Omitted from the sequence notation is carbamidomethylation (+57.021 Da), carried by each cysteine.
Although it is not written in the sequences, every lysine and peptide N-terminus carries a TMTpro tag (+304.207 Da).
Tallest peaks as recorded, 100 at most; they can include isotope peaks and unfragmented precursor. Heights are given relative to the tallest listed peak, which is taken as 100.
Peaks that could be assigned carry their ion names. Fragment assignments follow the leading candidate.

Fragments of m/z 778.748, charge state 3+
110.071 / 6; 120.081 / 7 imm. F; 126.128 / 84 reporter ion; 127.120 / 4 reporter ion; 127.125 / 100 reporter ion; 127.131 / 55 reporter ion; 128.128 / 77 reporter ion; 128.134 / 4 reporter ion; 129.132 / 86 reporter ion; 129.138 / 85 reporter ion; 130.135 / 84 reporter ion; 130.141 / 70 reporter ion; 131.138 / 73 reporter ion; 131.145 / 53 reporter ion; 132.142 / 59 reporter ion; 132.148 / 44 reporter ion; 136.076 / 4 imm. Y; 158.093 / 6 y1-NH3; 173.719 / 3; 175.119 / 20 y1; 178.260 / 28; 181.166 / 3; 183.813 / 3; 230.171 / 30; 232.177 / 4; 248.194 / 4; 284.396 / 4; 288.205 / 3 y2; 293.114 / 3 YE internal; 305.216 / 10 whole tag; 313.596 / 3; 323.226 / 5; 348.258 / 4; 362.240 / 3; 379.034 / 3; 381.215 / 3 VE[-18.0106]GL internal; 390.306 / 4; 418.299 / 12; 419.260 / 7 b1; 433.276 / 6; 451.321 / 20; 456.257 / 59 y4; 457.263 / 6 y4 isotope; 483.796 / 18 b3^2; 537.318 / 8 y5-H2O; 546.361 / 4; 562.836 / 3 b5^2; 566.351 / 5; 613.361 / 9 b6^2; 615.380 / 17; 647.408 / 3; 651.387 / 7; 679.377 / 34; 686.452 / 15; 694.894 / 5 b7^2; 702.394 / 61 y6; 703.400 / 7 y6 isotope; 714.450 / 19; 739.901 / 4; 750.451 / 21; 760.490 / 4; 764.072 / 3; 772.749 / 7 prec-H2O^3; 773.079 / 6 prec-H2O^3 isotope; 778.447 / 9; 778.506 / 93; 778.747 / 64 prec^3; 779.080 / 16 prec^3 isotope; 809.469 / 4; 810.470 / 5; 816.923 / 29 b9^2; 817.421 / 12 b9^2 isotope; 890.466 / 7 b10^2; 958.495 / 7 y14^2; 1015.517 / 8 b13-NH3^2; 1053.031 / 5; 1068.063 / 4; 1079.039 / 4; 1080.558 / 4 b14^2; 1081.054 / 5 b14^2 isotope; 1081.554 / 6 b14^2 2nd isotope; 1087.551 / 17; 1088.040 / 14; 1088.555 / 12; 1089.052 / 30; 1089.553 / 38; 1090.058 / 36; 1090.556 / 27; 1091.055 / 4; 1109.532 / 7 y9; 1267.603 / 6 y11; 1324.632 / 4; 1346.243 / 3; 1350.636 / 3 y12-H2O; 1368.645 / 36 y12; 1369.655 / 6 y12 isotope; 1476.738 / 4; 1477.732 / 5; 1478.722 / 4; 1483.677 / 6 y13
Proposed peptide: NKDTGTYEDFVE[-18.0106]GLR
Confidence: 85%
Modified residues: dehydration on E12 | Chemical formula: C91[13C]14H162N22[15N]4O33 | Protein match: Myosin light chain 3 (Myl3, P09542) | Location: 133-147 | Protein's organism: Mus musculus | Precursor neutral mass: 2333.222 Da | Order not fixed by the main ion series: E8-D9, E12-G13

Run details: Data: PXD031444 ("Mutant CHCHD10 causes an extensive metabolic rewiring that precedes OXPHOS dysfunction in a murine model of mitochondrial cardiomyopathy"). Sample: Mus musculus. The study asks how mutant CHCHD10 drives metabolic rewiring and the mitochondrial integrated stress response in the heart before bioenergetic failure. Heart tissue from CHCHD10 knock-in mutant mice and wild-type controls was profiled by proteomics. Sample conditions: material: heart. Proteolytic enzyme: trypsin. Run on Orbitrap Fusion Lumos, fragmented with HCD.